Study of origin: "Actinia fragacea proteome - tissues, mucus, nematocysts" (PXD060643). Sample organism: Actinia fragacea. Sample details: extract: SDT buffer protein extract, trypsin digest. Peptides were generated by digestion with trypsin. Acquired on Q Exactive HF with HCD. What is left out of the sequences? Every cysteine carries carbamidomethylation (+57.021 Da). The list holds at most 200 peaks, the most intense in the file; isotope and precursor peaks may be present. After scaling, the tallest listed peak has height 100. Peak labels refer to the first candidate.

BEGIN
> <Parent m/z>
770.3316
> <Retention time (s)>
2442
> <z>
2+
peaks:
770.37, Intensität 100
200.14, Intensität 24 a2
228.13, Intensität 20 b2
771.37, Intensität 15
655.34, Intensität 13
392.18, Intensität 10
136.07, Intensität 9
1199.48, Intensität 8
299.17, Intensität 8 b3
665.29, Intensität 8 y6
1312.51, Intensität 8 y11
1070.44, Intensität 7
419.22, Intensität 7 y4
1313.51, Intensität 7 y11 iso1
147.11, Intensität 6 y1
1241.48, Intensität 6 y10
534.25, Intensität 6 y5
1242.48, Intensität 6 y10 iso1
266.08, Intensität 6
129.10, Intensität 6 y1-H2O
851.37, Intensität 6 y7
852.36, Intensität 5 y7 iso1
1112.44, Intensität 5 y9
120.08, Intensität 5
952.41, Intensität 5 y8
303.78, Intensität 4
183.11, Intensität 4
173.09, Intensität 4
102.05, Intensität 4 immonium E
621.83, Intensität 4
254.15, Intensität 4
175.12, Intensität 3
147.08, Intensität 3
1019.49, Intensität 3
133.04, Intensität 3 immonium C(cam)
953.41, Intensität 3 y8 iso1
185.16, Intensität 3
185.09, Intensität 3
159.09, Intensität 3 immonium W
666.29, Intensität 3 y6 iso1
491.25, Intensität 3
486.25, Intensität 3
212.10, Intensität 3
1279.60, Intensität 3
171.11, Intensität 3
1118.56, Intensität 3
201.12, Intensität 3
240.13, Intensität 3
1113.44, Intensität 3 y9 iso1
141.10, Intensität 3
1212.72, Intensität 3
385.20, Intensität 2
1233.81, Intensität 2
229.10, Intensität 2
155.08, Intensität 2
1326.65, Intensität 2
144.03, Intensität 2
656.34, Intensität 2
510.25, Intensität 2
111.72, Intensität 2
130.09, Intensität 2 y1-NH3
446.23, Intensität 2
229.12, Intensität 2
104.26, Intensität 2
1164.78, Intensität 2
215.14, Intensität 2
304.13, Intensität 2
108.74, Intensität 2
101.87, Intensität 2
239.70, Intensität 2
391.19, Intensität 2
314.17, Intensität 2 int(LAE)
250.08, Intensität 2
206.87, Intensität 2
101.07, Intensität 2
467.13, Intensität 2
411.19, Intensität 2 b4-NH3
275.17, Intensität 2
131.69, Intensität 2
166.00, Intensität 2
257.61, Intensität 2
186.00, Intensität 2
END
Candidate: NLAECTWMDGNTK (very strong)
Mods: only the fixed ones | Formula: C63H98N18O23S2 | Calculated mass: 1538.6494 Da | Precursor mass error: -0.5 ppm | Share of listed intensity explained: 34% | Cleavages seen: 9 of 12 | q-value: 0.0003 | Protein match: Neprilysin-like (LOC116290885, A0A6P8HBR9) | Neutral mass: 1538.649 Da